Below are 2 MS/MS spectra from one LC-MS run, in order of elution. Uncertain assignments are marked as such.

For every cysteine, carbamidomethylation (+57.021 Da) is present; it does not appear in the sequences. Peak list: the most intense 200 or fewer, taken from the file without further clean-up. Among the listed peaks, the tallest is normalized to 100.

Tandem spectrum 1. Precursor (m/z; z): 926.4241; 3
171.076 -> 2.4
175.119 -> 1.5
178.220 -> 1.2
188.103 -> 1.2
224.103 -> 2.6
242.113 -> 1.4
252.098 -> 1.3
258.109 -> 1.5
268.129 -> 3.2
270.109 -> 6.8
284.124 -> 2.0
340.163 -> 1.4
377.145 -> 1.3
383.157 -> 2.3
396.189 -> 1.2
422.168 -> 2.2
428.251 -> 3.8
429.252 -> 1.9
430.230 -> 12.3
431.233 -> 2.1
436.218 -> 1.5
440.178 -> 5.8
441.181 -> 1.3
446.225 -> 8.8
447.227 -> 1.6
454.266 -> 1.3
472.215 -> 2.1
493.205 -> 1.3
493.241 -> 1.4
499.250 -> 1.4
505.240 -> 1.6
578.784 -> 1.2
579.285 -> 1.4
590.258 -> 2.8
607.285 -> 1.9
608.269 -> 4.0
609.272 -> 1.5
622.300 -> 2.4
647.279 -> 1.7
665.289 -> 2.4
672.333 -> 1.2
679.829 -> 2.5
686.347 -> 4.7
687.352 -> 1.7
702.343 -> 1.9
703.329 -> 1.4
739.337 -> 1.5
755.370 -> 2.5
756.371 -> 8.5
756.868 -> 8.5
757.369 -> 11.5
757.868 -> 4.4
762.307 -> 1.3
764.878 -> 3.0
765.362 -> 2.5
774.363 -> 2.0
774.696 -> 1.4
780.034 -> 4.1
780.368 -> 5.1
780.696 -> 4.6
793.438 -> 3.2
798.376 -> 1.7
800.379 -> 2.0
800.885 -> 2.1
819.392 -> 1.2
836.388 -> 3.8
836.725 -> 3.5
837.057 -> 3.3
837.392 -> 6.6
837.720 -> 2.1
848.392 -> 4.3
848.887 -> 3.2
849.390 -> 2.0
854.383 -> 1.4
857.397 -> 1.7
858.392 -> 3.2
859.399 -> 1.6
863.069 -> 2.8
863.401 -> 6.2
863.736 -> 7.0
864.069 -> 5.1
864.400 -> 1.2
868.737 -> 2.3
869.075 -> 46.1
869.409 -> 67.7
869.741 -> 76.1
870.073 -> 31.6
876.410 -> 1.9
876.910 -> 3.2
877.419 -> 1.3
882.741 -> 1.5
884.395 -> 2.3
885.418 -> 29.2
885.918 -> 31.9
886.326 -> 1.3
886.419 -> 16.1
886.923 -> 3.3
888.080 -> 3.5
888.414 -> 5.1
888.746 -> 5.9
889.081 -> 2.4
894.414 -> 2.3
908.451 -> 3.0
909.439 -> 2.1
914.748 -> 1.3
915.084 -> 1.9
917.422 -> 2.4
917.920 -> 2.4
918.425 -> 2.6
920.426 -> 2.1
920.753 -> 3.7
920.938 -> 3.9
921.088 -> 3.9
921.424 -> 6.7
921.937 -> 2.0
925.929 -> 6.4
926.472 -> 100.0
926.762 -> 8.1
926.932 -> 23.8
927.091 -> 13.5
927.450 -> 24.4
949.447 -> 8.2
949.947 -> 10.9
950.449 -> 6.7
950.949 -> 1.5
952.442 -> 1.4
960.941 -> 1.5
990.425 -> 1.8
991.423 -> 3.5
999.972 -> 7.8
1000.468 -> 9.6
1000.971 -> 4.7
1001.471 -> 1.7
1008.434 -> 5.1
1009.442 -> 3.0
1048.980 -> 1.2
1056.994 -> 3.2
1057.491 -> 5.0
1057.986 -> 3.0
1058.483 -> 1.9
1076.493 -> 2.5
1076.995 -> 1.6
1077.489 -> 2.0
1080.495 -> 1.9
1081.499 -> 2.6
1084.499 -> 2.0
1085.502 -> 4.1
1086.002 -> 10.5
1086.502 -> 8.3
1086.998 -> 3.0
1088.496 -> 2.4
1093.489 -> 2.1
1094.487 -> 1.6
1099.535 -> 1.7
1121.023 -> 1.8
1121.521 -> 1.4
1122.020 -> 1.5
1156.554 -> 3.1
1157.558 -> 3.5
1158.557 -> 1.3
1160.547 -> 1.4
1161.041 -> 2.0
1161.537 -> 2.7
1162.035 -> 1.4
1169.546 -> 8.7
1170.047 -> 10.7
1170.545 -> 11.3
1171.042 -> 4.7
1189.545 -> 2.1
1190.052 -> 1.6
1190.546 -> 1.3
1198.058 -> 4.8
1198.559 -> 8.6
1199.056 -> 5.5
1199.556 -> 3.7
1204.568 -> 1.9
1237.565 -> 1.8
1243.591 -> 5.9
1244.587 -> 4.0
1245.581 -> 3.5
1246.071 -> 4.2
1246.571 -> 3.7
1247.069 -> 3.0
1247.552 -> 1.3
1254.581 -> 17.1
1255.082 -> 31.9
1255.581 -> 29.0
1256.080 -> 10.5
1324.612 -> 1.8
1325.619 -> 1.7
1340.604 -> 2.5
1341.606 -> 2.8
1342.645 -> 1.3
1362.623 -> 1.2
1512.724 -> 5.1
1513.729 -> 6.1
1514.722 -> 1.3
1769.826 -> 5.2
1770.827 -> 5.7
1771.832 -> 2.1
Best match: DGPP(ox)GPAGNTGAP(ox)GSP(ox)GVSGP(ox)KGDAGQPGEK (low) / DGPP(ox)GPAGNTGAP(ox)GSP(ox)GVSGPKGDAGQP(ox)GEK (very low)
Measured neutral mass: 2776.250 Da
Labelled peaks for the leading candidate: 171.076 internal P(ox)G, 242.113 a3, 252.098 b3-H2O, 258.109 internal P(ox)GS, 268.129 internal GPP(ox), 270.109 b3, 284.124 internal PGE, 340.163 internal PAGN, 383.157 b4, 396.189 internal P(ox)GPAG, 422.168 b5-H2O, 430.230 y4, 431.233 y4 M+1, 436.218 internal PP(ox)GPA, 440.178 b5, 441.181 b5 M+1, 493.241 internal PP(ox)GPAG, 578.784 y12^2+, 579.285 y12^2+ M+1, 590.258 b7-H2O, 608.269 b7, 609.272 b7 M+1, 622.300 y13^2+, 647.279 b8-H2O, 665.289 b8, 686.347 y7, 687.352 y7 M+1, 762.307 b9-NH3, 800.379 y17^2+, 800.885 y17^2+ M+1, 836.725 y28^3+, 837.057 y28^3+ M+1, 837.392 y28^3+ M+2, 837.720 y28^3+ M+3, 858.392 y9, 859.399 y9 M+1, 869.075 y29^3+, 869.409 y29^3+ M+1, 869.741 y29^3+ M+2, 870.073 y29^3+ M+3, 876.410 y19-H2O^2+, 876.910 y19-NH3^2+, 877.419 y19-NH3^2+ M+1, 885.418 y19^2+, 885.918 y19^2+ M+1, 886.419 y19^2+ M+2, 886.923 y19^2+ M+3, 888.080 y30^3+, 888.414 y30^3+ M+1, 888.746 y30^3+ M+2, 889.081 y30^3+ M+3, 920.426 p-H2O^3+, 920.753 p-H2O^3+ M+1, 920.938 y20^2+, 921.088 p-H2O^3+ M+2, 921.424 p-H2O^3+ M+3, 949.447 y21^2+, 949.947 y21^2+ M+1, 950.449 y21^2+ M+2, 950.949 y21^2+ M+3, 990.425 b12-H2O, 999.972 y22^2+, 1000.468 y22^2+ M+1, 1000.971 y22^2+ M+2, 1001.471 y22^2+ M+3, 1008.434 b12, 1009.442 b12 M+1, 1056.994 y23^2+, 1057.491 y23^2+ M+1, 1057.986 y23^2+ M+2, 1058.483 y23^2+ M+3, 1076.493 y24-H2O^2+, 1076.995 y24-H2O^2+ M+1, 1077.489 y24-H2O^2+ M+2, 1085.502 y24^2+, 1086.002 y24^2+ M+1, 1086.502 y24^2+ M+2, 1086.998 y24^2+ M+3, 1099.535 y11, 1121.023 y25^2+, 1121.521 y25^2+ M+1, 1122.020 y25^2+ M+2, 1156.554 y12, 1157.558 y12 M+1, 1158.557 y12 M+2, 1160.547 y26-H2O^2+, 1161.041 y26-H2O^2+ M+1, 1161.537 y26-H2O^2+ M+2, 1162.035 y26-H2O^2+ M+3, 1169.546 y26^2+, 1170.047 y26^2+ M+1, 1170.545 y26^2+ M+2, 1171.042 y26^2+ M+3, 1189.545 y27-NH3^2+, 1190.052 y27-NH3^2+ M+1, 1190.546 y27-NH3^2+ M+2, 1198.058 y27^2+, 1198.559 y27^2+ M+1, 1199.056 y27^2+ M+2, 1199.556 y27^2+ M+3, 1243.591 y13, 1244.587 y13 M+1, 1245.581 y13 M+2, 1254.581 y28^2+, 1255.082 y28^2+ M+1, 1255.581 y28^2+ M+2, 1256.080 y28^2+ M+3, 1512.724 y16, 1513.729 y16 M+1, 1514.722 y16 M+2, 1769.826 y19, 1770.827 y19 M+1, 1771.832 y19 M+2

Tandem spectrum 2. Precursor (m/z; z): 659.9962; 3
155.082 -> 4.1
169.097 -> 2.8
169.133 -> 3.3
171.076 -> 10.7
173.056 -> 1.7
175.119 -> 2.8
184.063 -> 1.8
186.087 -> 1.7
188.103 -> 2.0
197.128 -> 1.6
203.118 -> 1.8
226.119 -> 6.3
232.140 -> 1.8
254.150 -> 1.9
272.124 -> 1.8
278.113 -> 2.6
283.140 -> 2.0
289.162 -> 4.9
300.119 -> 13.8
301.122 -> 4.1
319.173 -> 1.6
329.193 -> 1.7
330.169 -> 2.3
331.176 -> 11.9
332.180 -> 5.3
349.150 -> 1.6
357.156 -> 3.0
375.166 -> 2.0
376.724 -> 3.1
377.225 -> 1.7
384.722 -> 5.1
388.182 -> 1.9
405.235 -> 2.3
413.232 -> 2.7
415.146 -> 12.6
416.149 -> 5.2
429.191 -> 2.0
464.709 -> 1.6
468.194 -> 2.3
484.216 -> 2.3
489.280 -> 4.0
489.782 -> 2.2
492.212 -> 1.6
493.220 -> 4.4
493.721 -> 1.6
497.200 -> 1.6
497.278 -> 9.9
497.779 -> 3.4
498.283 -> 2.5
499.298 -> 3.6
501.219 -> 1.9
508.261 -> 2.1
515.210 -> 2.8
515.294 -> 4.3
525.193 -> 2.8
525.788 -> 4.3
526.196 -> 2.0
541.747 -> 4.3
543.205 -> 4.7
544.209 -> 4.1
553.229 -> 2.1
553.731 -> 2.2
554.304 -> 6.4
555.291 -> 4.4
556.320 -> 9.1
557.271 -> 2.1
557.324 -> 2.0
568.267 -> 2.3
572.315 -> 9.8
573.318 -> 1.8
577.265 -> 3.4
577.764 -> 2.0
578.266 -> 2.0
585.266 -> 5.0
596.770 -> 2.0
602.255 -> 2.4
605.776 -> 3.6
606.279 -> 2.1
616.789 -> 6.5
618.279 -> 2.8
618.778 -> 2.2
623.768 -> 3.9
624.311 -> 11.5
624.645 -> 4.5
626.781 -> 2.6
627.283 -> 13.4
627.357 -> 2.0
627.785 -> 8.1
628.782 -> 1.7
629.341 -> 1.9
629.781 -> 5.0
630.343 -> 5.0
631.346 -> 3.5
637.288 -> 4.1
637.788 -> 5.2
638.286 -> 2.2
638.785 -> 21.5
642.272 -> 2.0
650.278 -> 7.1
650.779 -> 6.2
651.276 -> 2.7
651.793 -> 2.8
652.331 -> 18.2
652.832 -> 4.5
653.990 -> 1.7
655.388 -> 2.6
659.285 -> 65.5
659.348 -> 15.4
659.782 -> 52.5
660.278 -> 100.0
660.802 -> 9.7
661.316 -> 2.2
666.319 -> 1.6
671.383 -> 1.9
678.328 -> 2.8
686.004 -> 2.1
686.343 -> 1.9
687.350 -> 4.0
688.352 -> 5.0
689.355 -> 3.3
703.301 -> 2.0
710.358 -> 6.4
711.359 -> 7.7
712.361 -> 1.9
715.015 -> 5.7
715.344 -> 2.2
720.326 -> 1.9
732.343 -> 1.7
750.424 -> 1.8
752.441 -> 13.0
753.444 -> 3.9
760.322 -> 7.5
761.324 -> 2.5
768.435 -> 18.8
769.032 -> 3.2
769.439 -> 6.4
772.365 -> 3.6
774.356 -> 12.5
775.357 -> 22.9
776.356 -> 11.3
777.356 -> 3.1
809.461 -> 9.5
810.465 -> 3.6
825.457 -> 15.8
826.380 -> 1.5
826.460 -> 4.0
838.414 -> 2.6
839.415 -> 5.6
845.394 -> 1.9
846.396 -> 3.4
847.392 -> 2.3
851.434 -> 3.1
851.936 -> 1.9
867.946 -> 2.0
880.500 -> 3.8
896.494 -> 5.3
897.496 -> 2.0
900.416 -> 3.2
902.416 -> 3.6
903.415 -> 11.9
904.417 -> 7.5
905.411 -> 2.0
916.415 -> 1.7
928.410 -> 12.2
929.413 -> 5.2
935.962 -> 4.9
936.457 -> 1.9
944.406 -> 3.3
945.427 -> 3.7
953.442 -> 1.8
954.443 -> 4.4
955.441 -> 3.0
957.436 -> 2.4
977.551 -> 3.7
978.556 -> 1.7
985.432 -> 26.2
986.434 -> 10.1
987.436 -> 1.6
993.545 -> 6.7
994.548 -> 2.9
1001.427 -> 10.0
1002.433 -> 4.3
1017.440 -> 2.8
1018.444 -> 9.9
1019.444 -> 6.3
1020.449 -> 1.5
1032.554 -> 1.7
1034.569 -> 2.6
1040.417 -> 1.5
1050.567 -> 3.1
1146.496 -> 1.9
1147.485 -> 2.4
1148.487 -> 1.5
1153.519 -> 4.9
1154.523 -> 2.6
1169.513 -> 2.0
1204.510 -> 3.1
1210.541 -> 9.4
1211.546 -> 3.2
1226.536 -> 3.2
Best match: SGDRGETGPAGPAGPVGP(ox)VGAR (low) / SGDRGETGPAGPAGP(ox)VGPVGAR (very low)
Measured neutral mass: 1976.967 Da
Labelled peaks for the leading candidate: 175.119 y1, 226.119 internal GPA, 254.150 internal GPV, 283.140 internal GPAG, 384.722 y8^2+, 413.232 y9^2+, 429.191 b9^2+, 464.709 b10^2+, 484.216 b11-H2O^2+, 493.220 b11^2+, 493.721 b11^2+ M+1, 497.278 y11^2+, 497.779 y11^2+ M+1, 498.283 y11^2+ M+2, 515.294 y5, 525.788 y12^2+, 541.747 b12^2+, 555.291 y6-NH3, 572.315 y6, 573.318 y6 M+1, 577.265 b13^2+, 577.764 b13^2+ M+1, 578.266 b13^2+ M+2, 596.770 b14-H2O^2+, 602.255 b6, 605.776 b14^2+, 606.279 b14^2+ M+1, 653.990 p-H2O^3+, 671.383 y7, 703.301 b7, 732.343 b17^2+, 760.322 b8, 761.324 b8 M+1, 768.435 y8, 769.439 y8 M+1, 825.457 y9, 826.460 y9 M+1, 851.434 y19-NH3^2+, 851.936 y19-NH3^2+ M+1, 896.494 y10, 897.496 y10 M+1, 900.416 a10, 928.410 b10, 929.413 b10 M+1, 957.436 a11, 985.432 b11, 986.434 b11 M+1, 987.436 b11 M+2, 993.545 y11, 994.548 y11 M+1, 1050.567 y12, 1153.519 b13, 1154.523 b13 M+1, 1210.541 b14, 1211.546 b14 M+1

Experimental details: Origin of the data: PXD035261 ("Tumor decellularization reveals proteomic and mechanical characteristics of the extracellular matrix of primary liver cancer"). The sample under study is from Homo sapiens. Proteins were proteolysed with trypsin. Run on Orbitrap Fusion Lumos, fragmented with HCD.